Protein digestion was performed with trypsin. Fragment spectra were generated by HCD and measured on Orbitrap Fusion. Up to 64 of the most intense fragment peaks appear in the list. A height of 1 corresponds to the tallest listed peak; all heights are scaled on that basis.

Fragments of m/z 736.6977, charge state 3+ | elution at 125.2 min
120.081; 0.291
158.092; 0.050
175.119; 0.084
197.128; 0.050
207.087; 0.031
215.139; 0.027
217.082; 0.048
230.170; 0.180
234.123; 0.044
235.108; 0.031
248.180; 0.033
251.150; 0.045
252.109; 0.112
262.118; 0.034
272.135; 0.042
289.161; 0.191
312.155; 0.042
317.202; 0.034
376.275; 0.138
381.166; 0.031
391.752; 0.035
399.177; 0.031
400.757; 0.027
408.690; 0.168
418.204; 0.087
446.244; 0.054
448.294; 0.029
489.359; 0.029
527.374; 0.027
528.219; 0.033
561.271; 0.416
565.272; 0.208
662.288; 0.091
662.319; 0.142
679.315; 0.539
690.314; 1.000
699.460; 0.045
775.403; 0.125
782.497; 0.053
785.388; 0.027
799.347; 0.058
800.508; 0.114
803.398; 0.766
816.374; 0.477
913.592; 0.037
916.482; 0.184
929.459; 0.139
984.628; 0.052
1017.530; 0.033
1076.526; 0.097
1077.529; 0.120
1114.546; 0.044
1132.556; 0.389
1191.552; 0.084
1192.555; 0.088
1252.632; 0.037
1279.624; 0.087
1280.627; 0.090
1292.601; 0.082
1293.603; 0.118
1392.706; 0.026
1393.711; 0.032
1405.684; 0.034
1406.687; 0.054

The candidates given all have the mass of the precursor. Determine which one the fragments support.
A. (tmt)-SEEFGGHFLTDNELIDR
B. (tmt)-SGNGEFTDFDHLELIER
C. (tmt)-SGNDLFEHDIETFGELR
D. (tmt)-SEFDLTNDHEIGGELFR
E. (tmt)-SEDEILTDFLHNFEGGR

Final answer: E, (tmt)-SEDEILTDFLHNFEGGR.

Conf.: 99%
Peaks accounted for: 690.314 is b4, 803.398 is b5, 679.315 is y6, 816.374 is y7, 561.271 is b3, 1132.556 is b8, 120.081 is immonium F, 565.272 is y5, 289.161 is y3, 916.482 is b6, 230.170 is tag ion, 408.690 is y7++, 662.319 is a4, 929.459 is y8, 775.403 is a5, 1077.529 is y9 iso1, 1293.603 is y11 iso1, 252.109 is int. HN, 1076.526 is y9, 662.288 is y6-NH3, 1280.627 is b9 iso1, 1192.555 is y10 iso1, 1279.624 is b9, 418.204 is y4, 175.119 is y1, 1191.552 is y10, 1292.601 is y11, 799.347 is y7-NH3, 1406.687 is y12 iso1, 446.244 is b2, 197.128 is int. LT-H2O, 158.092 is y1-NH3, 217.082 is int. TD, 251.150 is int. LH, 1114.546 is b8-H2O, 234.123 is int. NF-CO, 272.135 is y3-NH3, 317.202 is b1, 1405.684 is y12, 262.118 is int. NF, 528.219 is int. HNFE, 1017.530 is b7, 1393.711 is b10 iso1, 399.177 is int. HNF, 785.388 is b5-H2O, 215.139 is int. LT, 1392.706 is b10